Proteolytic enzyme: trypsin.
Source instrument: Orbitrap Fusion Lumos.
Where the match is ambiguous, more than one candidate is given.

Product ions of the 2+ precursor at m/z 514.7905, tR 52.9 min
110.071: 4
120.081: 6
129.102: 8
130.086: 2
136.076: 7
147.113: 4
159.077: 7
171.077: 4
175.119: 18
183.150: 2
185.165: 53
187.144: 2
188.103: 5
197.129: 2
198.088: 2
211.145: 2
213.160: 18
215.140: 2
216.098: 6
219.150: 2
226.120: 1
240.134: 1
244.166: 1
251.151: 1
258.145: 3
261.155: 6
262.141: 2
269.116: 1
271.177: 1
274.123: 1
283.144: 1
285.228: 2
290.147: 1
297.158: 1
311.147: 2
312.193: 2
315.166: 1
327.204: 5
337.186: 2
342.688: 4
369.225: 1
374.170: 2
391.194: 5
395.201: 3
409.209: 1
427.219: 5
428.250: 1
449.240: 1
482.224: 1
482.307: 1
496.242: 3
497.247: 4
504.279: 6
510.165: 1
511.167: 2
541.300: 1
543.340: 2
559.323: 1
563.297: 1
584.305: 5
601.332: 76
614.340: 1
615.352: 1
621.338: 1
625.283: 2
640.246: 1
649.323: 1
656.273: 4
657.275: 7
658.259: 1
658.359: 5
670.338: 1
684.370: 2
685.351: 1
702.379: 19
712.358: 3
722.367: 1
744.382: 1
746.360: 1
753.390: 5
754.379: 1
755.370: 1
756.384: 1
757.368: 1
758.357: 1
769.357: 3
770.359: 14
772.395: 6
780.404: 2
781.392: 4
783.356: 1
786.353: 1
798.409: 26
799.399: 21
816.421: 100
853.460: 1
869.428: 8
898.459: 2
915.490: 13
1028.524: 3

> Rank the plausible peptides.
LVNTPLTDR
Probability correct: 99%

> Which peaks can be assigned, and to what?
y7 (816.421); y5 (601.332); a2 (185.165); y7-H2O (798.409); y7-NH3 (799.399); y6 (702.379); b2 (213.160); y1 (175.119); y8 (915.490); y4 (504.279); int. NT (216.098); int. PLTD (427.219); b3 (327.204); y5-NH3 (584.305); y3 (391.194); int. NT-CO (188.103); y6-H2O^2+ (342.688); y8-NH3 (898.459); int. LT (215.140); int. LT-H2O (197.129); int. PL-CO (183.150); int. PL (211.145); y3-NH3 (374.170); y6-H2O (684.370); int. TPL (312.193); int. LT-CO (187.144); int. NT-H2O (198.088); y2 (290.147); y8-H2O^2+ (449.240); int. VNT-H2O (297.158); b4 (428.250); int. VNT (315.166); y6-NH3 (685.351)
Probably mixed in: SAVIC[+57.0215]SFDK (2+, m/z 513.75): y1 (147.113); b2 (159.077); b3 (258.145); y2 (262.141); y3 (409.209); y4 (496.242); y5 (656.273); y6 (769.357)